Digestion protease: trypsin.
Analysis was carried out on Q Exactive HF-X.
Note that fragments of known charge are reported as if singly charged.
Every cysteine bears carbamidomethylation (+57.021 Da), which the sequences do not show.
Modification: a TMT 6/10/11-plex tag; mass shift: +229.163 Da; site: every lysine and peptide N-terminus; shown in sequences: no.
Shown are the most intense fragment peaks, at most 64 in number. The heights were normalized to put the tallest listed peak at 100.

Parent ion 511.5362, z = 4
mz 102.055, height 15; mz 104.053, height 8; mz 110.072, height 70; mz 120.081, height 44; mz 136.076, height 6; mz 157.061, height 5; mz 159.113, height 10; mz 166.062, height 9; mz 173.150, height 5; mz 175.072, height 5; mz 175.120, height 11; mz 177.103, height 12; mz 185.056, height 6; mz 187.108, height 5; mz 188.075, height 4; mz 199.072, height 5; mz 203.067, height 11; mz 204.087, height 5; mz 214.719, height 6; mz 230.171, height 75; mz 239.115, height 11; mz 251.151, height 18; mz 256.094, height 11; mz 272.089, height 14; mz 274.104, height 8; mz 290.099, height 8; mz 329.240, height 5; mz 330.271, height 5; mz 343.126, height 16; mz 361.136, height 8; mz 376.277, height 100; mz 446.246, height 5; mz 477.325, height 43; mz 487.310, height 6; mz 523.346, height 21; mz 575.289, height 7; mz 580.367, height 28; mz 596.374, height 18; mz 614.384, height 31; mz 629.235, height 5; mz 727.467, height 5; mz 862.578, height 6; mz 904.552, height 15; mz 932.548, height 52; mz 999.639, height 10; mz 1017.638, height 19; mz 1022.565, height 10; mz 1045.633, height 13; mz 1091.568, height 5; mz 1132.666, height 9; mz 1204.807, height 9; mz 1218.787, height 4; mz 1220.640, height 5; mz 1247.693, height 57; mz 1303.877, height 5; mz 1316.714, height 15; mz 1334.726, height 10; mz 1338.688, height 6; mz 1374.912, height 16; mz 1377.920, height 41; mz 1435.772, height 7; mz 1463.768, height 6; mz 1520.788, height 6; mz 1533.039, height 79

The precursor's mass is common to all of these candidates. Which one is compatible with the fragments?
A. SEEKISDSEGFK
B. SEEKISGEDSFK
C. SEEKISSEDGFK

A = SEEKISDSEGFK. Matched b and y ions: 12 for A, 8 for B and 10 for C.

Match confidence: near certain
Assigned peaks:
102.055 immonium E
120.081 immonium F
230.171 whole tag
256.094 int SEG-H2O
272.089 int SDS-H2O
274.104 int SEG
290.099 int SDS
376.277 y_1
446.246 b_2
523.346 y_2
575.289 b_3
580.367 y_3
904.552 a_4
932.548 b_4
1017.638 a_5
1045.633 b_5
1132.666 b_6
1247.693 b_7
1316.714 b_8-H2O
1334.726 b_8
1435.772 a_9
1463.768 b_9
1520.788 b_10